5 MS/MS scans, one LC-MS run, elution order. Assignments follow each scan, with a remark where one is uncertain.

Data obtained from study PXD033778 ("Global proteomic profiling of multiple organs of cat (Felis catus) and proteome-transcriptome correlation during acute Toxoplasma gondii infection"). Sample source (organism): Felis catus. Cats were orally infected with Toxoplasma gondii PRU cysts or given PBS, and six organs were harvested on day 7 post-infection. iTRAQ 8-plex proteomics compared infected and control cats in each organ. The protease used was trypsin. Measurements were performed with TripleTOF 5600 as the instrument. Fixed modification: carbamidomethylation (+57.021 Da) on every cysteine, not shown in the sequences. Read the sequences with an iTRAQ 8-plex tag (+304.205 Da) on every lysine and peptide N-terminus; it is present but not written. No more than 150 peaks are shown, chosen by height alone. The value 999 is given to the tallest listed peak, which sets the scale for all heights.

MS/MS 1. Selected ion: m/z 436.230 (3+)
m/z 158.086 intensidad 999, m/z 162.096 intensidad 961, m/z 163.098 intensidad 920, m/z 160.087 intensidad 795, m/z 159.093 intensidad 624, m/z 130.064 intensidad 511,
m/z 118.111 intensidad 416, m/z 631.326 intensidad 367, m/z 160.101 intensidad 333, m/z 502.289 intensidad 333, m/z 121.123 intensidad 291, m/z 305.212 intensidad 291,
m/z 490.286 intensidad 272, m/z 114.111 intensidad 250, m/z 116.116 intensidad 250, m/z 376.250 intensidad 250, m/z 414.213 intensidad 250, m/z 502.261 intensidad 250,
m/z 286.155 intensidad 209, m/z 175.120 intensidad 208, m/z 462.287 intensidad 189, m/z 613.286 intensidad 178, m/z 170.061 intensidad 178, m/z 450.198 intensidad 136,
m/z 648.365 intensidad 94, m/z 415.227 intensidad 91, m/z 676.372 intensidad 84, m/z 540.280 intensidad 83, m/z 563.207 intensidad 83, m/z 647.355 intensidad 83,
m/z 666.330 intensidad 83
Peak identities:
ion	m/z
y1 +R	175.12
y5	631.33
b1 +A	376.25
b2 +N	490.29
b3 +W	676.37
y2-NH3	286.16
y3-NH3	414.21
a3	648.37
W immonium	159.09
cleaved tag	305.21
reporter	114.11
reporter	116.12
reporter	118.11
Proposed peptide: ANWEAQQR - possible

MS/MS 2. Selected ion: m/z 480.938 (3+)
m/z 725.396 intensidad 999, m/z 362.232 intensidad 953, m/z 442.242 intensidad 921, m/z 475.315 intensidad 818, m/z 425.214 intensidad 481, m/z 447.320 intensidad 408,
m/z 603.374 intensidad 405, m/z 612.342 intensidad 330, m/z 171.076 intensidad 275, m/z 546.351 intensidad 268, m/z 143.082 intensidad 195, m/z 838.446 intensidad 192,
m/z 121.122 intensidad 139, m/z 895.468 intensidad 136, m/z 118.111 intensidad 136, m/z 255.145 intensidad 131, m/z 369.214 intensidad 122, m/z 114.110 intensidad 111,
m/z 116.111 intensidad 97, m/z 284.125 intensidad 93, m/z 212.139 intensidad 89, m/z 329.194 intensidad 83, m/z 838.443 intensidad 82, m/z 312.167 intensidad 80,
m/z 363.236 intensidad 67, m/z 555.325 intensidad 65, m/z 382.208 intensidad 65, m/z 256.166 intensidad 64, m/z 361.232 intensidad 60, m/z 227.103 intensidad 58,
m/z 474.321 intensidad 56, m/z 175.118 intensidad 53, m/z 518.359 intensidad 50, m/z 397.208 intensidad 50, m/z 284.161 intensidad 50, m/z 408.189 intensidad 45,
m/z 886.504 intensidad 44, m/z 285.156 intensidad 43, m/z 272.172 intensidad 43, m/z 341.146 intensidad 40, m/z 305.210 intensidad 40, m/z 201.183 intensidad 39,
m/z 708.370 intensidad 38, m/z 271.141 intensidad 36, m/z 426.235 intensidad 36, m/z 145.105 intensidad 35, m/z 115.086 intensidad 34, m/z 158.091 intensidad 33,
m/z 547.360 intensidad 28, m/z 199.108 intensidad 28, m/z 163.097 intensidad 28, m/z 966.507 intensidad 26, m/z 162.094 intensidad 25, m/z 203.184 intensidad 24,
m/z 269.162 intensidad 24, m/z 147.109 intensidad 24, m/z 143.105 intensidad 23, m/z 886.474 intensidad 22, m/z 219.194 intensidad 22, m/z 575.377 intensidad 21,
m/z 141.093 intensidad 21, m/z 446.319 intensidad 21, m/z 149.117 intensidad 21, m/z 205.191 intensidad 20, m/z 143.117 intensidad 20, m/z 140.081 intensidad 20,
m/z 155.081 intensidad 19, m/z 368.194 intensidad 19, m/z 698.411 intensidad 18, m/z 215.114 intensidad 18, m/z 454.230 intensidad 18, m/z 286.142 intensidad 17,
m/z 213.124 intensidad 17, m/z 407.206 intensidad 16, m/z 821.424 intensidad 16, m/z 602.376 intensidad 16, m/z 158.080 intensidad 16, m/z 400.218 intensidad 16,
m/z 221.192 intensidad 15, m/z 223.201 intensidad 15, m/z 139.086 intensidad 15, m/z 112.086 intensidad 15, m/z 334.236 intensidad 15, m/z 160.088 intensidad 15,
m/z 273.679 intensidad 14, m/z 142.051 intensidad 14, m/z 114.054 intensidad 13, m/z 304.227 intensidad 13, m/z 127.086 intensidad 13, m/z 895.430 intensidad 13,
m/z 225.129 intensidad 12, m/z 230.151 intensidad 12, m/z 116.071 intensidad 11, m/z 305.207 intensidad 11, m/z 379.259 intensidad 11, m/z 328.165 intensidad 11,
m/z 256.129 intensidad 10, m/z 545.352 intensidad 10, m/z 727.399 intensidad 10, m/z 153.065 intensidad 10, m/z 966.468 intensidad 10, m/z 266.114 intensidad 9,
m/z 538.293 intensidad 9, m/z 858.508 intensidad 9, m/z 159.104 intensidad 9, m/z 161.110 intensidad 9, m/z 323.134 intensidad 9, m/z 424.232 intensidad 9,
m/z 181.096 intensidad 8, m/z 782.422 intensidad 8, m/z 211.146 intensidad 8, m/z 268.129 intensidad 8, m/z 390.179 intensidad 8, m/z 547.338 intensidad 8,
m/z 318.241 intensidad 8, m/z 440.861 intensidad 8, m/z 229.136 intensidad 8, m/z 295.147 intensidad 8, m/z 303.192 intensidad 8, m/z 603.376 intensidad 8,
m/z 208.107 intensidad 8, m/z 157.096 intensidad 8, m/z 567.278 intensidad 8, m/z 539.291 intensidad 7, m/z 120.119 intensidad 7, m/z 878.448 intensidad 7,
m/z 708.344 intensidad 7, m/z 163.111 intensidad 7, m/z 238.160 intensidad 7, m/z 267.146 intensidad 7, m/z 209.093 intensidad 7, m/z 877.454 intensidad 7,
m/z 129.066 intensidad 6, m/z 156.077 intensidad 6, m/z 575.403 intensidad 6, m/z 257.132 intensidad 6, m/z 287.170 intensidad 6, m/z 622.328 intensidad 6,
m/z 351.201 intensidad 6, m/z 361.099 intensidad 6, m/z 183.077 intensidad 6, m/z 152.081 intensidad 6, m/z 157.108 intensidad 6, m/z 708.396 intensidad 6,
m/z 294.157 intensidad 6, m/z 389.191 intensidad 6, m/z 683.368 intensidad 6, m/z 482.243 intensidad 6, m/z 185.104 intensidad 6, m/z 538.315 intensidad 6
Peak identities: nothing assigned
Proposed peptide: unassigned

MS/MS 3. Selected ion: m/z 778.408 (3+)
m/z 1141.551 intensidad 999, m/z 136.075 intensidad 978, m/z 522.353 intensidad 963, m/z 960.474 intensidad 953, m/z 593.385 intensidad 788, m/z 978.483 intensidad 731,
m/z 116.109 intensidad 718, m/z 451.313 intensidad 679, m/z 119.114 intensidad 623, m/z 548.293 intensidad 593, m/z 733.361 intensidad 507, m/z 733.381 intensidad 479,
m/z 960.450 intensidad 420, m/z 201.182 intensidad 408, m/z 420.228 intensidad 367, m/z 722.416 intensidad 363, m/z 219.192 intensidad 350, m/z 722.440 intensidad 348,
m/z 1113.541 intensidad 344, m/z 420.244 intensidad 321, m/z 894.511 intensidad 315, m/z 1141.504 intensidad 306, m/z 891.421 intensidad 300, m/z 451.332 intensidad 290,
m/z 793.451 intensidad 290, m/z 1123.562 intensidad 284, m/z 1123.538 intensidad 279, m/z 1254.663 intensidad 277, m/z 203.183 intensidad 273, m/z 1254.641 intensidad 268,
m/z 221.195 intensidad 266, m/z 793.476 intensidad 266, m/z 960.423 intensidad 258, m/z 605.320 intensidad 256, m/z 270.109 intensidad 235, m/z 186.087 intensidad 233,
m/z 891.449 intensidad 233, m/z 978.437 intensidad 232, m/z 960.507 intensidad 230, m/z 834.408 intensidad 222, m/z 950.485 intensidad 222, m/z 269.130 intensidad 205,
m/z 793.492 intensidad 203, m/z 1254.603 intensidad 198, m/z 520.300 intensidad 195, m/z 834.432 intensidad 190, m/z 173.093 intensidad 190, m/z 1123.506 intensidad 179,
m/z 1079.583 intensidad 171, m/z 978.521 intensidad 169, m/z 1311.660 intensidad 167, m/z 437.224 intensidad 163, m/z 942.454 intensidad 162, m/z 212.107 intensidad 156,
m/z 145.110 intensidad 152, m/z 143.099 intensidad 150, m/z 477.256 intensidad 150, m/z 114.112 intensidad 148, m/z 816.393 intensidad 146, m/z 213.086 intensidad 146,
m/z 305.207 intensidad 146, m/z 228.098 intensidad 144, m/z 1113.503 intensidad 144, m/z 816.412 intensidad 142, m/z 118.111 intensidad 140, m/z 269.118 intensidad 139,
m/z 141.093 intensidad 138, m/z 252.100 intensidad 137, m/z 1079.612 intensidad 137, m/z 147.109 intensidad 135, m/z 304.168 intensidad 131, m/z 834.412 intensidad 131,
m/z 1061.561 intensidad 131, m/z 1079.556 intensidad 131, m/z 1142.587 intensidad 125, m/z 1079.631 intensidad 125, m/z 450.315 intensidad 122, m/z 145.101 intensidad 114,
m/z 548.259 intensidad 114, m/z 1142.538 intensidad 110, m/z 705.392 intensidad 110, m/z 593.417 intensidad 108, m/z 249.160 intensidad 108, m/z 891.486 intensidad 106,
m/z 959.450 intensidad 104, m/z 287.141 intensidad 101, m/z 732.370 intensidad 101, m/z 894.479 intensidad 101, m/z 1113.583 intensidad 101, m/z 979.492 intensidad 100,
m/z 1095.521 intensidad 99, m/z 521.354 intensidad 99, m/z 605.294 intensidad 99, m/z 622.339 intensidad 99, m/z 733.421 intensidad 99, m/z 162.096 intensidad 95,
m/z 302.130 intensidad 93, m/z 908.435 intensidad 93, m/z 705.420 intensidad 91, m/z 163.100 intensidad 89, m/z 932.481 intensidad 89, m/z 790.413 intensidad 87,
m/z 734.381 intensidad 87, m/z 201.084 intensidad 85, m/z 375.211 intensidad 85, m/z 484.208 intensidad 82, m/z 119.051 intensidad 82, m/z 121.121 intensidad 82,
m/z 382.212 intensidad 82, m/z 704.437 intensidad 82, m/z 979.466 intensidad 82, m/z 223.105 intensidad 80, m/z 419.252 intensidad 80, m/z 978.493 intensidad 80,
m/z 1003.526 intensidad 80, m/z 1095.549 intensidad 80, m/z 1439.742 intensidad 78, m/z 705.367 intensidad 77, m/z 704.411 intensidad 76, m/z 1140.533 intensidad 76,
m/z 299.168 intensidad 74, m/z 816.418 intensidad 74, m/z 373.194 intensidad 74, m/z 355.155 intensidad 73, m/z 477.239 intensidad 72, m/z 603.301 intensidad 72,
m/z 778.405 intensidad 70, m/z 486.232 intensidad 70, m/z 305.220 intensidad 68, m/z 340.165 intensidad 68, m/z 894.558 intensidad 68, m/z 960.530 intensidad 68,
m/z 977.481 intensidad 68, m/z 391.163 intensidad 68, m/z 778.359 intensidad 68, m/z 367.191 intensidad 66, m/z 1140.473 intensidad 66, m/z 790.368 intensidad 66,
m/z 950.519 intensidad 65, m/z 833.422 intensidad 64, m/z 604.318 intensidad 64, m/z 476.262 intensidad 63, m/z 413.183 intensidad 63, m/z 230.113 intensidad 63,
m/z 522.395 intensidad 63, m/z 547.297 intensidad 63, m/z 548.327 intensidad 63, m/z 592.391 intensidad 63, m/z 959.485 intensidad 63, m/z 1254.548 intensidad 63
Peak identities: nothing assigned
Proposed peptide: no confident match

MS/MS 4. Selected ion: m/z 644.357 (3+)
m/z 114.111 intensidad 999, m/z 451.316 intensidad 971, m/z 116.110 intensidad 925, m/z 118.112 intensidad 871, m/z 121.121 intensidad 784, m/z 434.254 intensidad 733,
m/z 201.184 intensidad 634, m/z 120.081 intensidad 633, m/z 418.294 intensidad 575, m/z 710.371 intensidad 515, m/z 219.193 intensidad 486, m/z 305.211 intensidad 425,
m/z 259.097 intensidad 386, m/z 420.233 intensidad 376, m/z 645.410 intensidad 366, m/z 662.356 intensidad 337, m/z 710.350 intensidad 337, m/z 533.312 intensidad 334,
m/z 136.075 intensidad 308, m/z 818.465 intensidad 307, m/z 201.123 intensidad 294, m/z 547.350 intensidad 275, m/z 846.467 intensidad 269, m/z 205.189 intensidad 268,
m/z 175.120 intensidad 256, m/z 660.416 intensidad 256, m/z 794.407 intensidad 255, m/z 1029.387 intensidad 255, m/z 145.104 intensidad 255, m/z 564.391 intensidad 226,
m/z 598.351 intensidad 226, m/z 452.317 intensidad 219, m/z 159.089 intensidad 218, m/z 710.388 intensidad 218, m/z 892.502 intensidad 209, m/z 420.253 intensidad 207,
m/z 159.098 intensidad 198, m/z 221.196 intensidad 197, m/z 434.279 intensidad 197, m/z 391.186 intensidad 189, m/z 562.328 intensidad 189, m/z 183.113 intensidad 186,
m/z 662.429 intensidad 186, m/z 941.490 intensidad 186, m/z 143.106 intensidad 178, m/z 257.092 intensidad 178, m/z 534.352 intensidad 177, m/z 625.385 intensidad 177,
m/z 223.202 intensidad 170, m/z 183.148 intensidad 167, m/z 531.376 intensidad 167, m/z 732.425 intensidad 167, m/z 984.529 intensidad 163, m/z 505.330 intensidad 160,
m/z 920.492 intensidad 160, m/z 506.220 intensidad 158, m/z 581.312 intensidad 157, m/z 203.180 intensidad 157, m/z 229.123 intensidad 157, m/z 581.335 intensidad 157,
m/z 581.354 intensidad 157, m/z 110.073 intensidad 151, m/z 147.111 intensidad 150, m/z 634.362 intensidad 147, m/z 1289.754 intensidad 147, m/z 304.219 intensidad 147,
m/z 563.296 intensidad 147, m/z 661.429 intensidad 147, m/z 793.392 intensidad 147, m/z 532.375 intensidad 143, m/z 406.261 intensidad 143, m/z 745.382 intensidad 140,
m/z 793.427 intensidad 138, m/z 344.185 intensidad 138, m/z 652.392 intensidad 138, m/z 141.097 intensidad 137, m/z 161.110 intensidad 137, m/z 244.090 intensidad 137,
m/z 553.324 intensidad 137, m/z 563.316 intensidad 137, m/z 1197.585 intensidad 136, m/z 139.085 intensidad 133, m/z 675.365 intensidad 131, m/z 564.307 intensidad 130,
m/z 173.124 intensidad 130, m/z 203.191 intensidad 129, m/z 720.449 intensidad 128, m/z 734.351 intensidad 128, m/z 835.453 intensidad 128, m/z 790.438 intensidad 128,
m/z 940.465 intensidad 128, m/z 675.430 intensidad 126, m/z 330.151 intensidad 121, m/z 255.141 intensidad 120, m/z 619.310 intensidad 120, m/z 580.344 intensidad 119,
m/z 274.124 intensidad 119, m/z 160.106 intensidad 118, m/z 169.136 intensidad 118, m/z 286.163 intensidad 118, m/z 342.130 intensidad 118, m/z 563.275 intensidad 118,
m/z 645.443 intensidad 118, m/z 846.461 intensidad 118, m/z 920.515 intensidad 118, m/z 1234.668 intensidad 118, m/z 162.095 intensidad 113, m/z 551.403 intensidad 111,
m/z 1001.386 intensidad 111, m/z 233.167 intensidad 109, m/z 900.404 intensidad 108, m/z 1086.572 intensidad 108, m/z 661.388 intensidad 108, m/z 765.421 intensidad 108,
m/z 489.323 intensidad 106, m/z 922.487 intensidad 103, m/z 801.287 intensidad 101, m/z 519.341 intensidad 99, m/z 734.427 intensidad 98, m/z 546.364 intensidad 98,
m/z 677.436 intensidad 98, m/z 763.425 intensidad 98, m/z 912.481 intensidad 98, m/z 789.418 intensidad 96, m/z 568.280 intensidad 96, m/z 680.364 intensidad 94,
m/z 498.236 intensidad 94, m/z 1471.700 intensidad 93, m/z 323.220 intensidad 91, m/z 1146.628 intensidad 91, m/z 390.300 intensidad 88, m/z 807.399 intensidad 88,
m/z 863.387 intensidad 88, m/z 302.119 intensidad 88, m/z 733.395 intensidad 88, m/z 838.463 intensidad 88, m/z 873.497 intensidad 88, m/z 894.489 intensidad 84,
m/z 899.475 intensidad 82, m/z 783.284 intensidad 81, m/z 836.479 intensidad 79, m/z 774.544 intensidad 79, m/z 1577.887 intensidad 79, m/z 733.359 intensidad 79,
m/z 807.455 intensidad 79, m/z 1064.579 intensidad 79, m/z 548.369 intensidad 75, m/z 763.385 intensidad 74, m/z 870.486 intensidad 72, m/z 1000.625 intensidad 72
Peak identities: nothing assigned
Proposed peptide: no peptide assigned

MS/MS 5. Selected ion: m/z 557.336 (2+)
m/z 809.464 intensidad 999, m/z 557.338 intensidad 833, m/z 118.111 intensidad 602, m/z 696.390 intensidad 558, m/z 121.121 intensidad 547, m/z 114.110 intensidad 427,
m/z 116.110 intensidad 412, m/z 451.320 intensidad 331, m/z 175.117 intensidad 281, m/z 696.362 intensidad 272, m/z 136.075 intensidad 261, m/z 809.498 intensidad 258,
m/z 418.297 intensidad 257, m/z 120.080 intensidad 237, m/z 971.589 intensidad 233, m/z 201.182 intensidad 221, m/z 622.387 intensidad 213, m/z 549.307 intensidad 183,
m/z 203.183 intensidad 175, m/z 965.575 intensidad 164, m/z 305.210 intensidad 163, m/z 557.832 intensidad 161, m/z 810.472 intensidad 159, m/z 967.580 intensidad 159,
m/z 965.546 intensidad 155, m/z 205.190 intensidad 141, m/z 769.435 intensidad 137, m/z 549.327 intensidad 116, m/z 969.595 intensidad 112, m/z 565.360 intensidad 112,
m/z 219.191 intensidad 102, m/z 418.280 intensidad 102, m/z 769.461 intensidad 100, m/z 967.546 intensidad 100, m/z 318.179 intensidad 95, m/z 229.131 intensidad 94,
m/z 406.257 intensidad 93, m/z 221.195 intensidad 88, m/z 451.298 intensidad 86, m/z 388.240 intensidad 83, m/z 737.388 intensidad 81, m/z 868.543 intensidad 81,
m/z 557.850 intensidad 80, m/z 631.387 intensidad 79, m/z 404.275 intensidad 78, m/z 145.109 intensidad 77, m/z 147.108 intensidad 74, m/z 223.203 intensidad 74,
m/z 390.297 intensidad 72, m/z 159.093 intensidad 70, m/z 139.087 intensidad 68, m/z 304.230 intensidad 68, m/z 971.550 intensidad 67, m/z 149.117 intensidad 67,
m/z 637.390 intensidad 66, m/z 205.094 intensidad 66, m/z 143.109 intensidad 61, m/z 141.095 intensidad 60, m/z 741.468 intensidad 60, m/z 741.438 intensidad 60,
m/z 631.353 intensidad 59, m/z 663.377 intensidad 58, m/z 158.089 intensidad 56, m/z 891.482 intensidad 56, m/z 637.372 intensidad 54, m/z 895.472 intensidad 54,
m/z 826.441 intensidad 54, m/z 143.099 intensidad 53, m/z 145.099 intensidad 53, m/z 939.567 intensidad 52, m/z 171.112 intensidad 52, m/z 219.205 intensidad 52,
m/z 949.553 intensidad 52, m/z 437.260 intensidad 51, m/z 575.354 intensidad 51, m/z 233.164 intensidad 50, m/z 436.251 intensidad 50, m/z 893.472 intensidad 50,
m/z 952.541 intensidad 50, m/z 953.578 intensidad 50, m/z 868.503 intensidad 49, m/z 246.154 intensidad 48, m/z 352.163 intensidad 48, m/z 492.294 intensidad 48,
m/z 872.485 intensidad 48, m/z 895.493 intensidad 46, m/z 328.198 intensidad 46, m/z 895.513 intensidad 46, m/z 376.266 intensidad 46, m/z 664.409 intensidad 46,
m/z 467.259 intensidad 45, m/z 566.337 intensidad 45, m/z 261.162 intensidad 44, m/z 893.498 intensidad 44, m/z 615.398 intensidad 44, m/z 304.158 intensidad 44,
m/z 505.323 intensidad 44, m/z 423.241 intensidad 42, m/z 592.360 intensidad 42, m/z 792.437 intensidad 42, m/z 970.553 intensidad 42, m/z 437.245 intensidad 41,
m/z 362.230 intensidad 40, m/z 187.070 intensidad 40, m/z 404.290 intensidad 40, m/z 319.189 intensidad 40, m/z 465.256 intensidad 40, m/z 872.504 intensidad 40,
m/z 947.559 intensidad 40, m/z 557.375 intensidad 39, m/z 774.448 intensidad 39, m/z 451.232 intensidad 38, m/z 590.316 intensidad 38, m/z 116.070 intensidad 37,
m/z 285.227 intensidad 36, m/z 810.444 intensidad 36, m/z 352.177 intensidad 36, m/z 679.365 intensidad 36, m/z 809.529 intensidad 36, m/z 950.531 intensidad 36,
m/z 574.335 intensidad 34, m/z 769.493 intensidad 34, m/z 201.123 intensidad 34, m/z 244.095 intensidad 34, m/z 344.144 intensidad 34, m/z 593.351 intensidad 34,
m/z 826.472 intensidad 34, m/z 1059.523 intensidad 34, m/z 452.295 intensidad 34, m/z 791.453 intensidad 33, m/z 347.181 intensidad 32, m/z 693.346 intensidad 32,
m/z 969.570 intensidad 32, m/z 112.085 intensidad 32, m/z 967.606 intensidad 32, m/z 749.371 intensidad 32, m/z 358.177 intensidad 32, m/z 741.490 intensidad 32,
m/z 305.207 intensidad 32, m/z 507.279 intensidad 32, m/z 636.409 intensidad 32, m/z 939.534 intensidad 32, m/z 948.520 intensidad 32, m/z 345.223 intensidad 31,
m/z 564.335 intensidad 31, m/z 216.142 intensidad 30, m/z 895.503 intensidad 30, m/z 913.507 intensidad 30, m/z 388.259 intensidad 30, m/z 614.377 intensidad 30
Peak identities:
ion	m/z
y1 +R	175.12
y2 +A	246.15
y3 +V	345.22
y4 +F	492.29
y5 +G	549.31
y6 +F	696.39
b1 +L	418.30
b2 +F	565.36
b3 +G	622.39
b4 +F	769.46
b6 +VA	939.57
y2-NH3	229.13
y3-NH3	328.20
y6-NH3	679.37
a1	390.30
prec^2	557.34
int FVA	318.18
int FGFV	451.23
reporter	114.11
reporter	116.11
reporter	118.11
reporter	121.12
Proposed peptide: LFGFVAR - likely